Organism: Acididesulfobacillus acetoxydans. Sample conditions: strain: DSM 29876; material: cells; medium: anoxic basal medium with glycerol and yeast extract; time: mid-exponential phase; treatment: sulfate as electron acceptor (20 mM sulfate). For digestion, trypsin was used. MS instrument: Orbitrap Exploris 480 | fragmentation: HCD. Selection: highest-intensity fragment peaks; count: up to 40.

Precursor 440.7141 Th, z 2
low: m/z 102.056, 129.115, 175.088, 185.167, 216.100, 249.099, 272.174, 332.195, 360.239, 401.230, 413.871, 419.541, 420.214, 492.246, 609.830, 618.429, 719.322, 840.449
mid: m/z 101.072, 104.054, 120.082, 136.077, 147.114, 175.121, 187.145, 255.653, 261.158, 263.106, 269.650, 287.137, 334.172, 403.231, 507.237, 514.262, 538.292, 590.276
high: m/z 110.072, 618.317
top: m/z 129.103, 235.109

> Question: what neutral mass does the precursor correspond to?
With 1.00728 as the proton mass, (m/z − 1.00728) × 2 = 879.414 Da.

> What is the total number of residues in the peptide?
Residues: 8.

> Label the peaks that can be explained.
147.114: y1
261.158: y2
332.195: y3
403.231: y4
618.317: y6
263.106: b2
129.103: y1-H2O
514.262: y5-NH3
235.109: a2
287.137: int(SQA)
101.072: immonium Q
120.082: immonium F

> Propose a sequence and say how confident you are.
DFSQAANK [almost certain, 99%]

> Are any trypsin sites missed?
None present.